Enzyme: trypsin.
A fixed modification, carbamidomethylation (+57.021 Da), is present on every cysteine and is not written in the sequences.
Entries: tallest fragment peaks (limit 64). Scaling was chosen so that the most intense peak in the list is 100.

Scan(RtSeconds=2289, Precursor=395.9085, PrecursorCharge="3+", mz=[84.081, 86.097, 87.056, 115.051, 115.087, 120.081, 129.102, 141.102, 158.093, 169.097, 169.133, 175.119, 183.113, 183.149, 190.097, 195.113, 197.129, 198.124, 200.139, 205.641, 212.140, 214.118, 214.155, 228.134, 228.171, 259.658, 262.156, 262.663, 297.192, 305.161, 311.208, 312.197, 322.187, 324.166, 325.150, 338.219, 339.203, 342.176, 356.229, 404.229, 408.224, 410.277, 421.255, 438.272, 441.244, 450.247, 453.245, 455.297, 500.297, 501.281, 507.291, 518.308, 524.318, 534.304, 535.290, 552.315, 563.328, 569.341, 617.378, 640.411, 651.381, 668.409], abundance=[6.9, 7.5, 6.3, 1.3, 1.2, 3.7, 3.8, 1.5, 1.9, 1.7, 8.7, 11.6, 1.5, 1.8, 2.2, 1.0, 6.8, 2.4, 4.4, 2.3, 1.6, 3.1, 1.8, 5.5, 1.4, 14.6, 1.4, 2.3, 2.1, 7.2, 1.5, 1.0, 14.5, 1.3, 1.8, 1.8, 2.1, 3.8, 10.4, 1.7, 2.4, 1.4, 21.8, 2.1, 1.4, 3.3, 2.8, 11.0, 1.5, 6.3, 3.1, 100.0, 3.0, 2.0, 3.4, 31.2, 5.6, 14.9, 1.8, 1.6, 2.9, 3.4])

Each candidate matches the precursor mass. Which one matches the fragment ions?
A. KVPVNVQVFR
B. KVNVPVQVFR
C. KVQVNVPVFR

C
Ion matches (b and y): 4 for A, 4 for B and 11 for C.

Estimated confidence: near certain
Ions assigned:
ion	m/z
K-17 immonium	84.081
N immonium	87.056
F immonium	120.081
y_1-17	158.093
internal VP-28	169.133
y_1	175.119
internal VP	197.129
internal VQ-28	200.139
internal VN	214.118
internal VQ	228.134
b_2	228.171
y_4(2+)	259.658
y_2-17	305.161
y_2	322.187
b_3-18	338.219
b_3-17	339.203
internal QVN	342.176
b_3	356.229
y_3-17	404.229
y_3	421.255
b_4-17	438.272
internal VQVN	441.244
b_4	455.297
y_4-18	500.297
y_4-17	501.281
y_4	518.308
b_5-17	552.315
b_5	569.341
y_5	617.378
a_6	640.411
b_6-17	651.381
b_6	668.409